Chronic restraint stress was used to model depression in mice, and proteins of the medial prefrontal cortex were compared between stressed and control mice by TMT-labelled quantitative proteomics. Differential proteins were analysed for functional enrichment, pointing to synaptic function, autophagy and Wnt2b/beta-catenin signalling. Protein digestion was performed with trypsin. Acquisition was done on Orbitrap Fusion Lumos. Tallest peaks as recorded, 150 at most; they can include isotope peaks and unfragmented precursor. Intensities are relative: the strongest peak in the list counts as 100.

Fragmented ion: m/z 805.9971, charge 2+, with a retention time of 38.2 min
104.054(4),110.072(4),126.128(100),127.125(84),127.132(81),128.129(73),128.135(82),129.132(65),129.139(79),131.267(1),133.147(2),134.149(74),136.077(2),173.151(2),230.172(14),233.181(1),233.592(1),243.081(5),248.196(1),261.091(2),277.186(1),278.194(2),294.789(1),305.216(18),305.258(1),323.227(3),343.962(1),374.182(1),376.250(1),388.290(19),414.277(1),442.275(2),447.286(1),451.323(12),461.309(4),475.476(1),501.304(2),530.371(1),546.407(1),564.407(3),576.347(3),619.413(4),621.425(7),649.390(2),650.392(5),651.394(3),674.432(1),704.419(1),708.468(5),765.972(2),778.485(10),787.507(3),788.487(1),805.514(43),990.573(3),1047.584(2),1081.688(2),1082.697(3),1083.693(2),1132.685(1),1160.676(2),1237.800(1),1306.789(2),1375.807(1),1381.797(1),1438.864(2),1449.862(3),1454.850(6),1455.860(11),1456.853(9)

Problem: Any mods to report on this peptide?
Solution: Yes, it is modified: acetylation on the N-terminus, a TMTpro tag on K4 and a TMTpro tag on K9.

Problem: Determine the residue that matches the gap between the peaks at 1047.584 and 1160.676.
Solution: The peaks are 113.092 apart, matching leucine or isoleucine (L/I) with residue mass 113.084.

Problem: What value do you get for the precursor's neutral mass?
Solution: 1609.980 Da, i.e. (m/z − 1.00728) × 2.

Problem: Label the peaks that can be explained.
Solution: y(1)+ +K[+304.2071] 451.323; y(2)+ +L 564.407; y(3)+ +G 621.425; y(4)+ +S 708.468; y(6)+ +K[+304.2071]P 1237.800; y(6)++ 619.413; b(2)+ +[+42.0106]-SM 261.091; b(3)+ +L 374.182; b(6)+ +K[+304.2071]PS 990.573; b(7)+ +G 1047.584; b(8)+ +L 1160.676; y(5)-H2O+ 787.507; y(5)-NH3+ 788.487; b(2)-H2O+ 243.081; a(8)+ 1132.685; immonium M 104.054; tag ion 305.216; reporter ion 126.128; reporter ion 127.125; reporter ion 127.132; reporter ion 128.129; reporter ion 128.135; reporter ion 129.132; reporter ion 129.139; reporter ion 133.147; reporter ion 134.149

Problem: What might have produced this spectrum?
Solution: {"[+42.0106]-SMLK[+304.2071]PSGLK[+304.2071]": 0.99}

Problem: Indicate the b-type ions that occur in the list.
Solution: b2, b3, b6, b7 and b8.